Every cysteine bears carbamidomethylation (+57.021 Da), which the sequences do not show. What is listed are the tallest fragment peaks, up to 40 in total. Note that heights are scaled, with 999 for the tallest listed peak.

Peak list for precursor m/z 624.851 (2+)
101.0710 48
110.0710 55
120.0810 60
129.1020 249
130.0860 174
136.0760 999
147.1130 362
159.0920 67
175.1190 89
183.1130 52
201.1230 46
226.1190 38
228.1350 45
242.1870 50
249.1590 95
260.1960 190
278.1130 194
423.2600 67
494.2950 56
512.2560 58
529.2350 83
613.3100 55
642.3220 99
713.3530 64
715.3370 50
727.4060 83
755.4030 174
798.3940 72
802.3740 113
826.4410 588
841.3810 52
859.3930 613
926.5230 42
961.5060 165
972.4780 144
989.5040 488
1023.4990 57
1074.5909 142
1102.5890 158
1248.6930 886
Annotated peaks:
mz,ion
147.1130,y1 +K
260.1960,y2 +L
423.2600,y3 +Y
494.2950,y4 +A
529.2350,b5
642.3220,b6 +L
755.4030,b7 +I
826.4410,b8 +A
989.5040,b9 +Y
1102.5890,b10 +L
129.1020,y1-H2O
130.0860,y1-NH3
242.1870,y2-H2O
972.4780,b9-NH3
727.4060,a7
961.5060,a9
1074.5909,a10
1248.6930,precursor
136.0760,imm. Y
Proposed peptide: GERADLIAYLK
ID confidence: 99%
Not ruled out: none in contention
Elemental formula: C56H93N15O17; Monoisotopic mass: 1247.6874 Da; Matched intensity: 72%; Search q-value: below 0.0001; Neutral mass: 1247.687 Da
Likely co-fragmented peptide: GGYIGSTYFER/2 at m/z 625.30, with y1 175.1190, b3 278.1130, y5 715.3370, y6 802.3740, y7 859.3930

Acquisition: Taxon: Rattus norvegicus. The peptides come from proteins digested with trypsin. Tandem mass spectra were obtained on Q Exactive.